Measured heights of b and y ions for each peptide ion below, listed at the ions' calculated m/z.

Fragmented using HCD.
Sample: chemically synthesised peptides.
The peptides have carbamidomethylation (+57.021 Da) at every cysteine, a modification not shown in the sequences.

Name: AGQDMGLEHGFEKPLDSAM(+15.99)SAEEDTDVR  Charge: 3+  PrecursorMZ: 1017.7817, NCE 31
175.119:1978 y_1
274.187:10000 y_2
372.151:1027 b_4
490.262:1727 y_4
503.192:558 b_5
734.332:662 y_6
863.374:2115 y_7
863.399:2115 b_16^2+
934.411:2600 y_8
939.399:1087 b_9
1021.443:4519 y_9
1125.503:858 y_20^2+
1168.479:1442 y_10
1272.531:2053 b_12
1326.548:1069 y_12
1400.626:1824 b_13

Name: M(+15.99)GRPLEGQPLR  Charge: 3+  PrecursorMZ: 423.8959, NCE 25
175.119:1032 y_1
181.086:48 b_3^2+
193.132:1678 y_3^2+
205.064:40 b_2
229.613:48 b_4^2+
257.161:28 y_4^2+
285.672:54 y_5^2+
286.155:267 b_5^2+
288.203:497 y_2
350.193:42 y_6^2+
350.676:1207 b_6^2+
361.165:448 b_3
379.187:679 b_7^2+
385.256:10000 y_3
443.216:482 b_8^2+
455.261:142 y_8^2+
458.218:24 b_4
513.314:468 y_4
533.312:135 y_9^2+
548.284:19 b_10^2+
561.823:1704 y_10^2+
570.336:2313 y_5
571.302:861 b_5
699.378:554 y_6
700.345:1069 b_6
757.366:1115 b_7
812.462:60 y_7
885.425:372 b_8
909.515:65 y_8

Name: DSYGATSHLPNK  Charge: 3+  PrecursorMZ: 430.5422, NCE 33
131.081:303 y_2^2+
147.113:7070 y_1
203.066:4629 b_2
261.156:2395 y_2
304.679:1598 y_5^2+
348.195:1577 y_6^2+
358.208:10000 y_3
398.719:2161 y_7^2+
434.238:1658 y_8^2+
462.749:5728 y_9^2+
471.293:2769 y_4
544.280:1066 y_10^2+
608.352:1088 y_5
695.383:2240 y_6
796.431:1816 y_7
867.468:424 y_8
924.490:1411 y_9

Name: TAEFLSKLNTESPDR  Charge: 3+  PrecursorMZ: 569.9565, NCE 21
173.092:4729 b_2
175.119:224 y_1
194.103:91 y_3^2+
237.619:122 y_4^2+
302.135:2301 b_3
302.140:2301 y_5^2+
352.664:217 y_6^2+
387.199:515 y_3
389.211:62 b_7^2+
409.686:152 y_7^2+
445.753:49 b_8^2+
449.203:798 b_4
466.228:82 y_8^2+
474.231:1475 y_4
502.774:262 b_9^2+
530.275:745 y_9^2+
553.298:294 b_10^2+
562.287:603 b_5
573.791:3762 y_10^2+
603.273:677 y_5
617.819:266 b_11^2+
630.333:4580 y_11^2+
649.319:137 b_6
661.335:134 b_12^2+
703.867:6982 y_12^2+
768.389:10000 y_13^2+
777.414:92 b_7
803.907:656 y_14^2+
818.364:299 y_7
890.498:158 b_8
931.448:127 y_8
1004.541:103 b_9
1105.589:23 b_10
1146.575:35 y_10

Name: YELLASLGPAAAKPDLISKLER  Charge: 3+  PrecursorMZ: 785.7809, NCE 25
175.119:407 y_1
293.113:5288 b_2
406.197:4524 b_3
519.281:1025 b_4
535.814:613 y_9^2+
590.318:919 b_5
632.373:291 y_5
677.350:650 b_6
754.943:3376 y_14^2+
783.454:9893 y_15^2+
790.435:486 b_7
839.996:2878 y_16^2+
883.512:6826 y_17^2+
919.031:10000 y_18^2+
975.573:5161 y_19^2+
1032.115:3718 y_20^2+
1070.620:1236 y_9
1096.636:462 y_21^2+

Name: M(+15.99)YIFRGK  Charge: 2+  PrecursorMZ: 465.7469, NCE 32
147.113:531 y_1
204.134:360 y_2
310.698:437 y_5^2+
311.106:1288 b_2
360.235:721 y_3
392.229:443 y_6^2+
424.190:1052 b_3
507.304:7231 y_4
620.388:10000 y_5
783.451:2922 y_6